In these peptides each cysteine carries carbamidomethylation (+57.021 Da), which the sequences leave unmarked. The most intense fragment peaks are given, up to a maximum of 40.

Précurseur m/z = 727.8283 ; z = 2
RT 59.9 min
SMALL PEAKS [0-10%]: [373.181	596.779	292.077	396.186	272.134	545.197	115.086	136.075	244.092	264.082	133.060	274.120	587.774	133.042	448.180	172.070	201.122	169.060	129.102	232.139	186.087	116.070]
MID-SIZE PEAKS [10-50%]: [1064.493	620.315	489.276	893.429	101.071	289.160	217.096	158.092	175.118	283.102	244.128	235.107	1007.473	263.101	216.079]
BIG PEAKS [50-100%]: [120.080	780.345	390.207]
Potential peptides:
1. FDQGNLCMVTGGR | secure
PTMs: only the fixed ones | Chemical formula: C59H95N19O20S2 | Explained intensity: 83% | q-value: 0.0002 | Protein: 40S ribosomal protein S4 (bma-rps-4, A0A1P6C990) | Protein positions: 175-187 | Species: Brugia malayi | Stretches of unproven order: F1-D2
Peak assignments:
101.07: Q immonium
120.08: F immonium
133.04: C(cam) immonium
158.09: y1-NH3
172.07: internal-GN
175.12: y1
186.09: internal-QG
201.12: internal-VT
232.14: y2
235.11: a2
244.09: internal-DQ
263.10: b2
264.08: internal-CM-CO
272.13: y3-NH3
274.12: internal-LC
289.16: y3
292.08: internal-CM
373.18: y4-NH3
390.21: y4
448.18: b4
489.28: y5
545.20: b5-NH3
587.77: y11-H2O^2
596.78: y11^2
620.32: y6
780.35: y7
893.43: y8
1007.47: y9
1064.49: y10

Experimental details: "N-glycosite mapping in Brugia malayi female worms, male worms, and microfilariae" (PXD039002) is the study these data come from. Taxon: Brugia malayi. Recorded for this sample: material: microfilariae; time: microfilariae; treatment: PNGase F deglycosylation in 18O water; extract: total tryptic peptides (no enrichment). Digestion of the proteins employed trypsin. How were the spectra acquired? On Q Exactive, using HCD.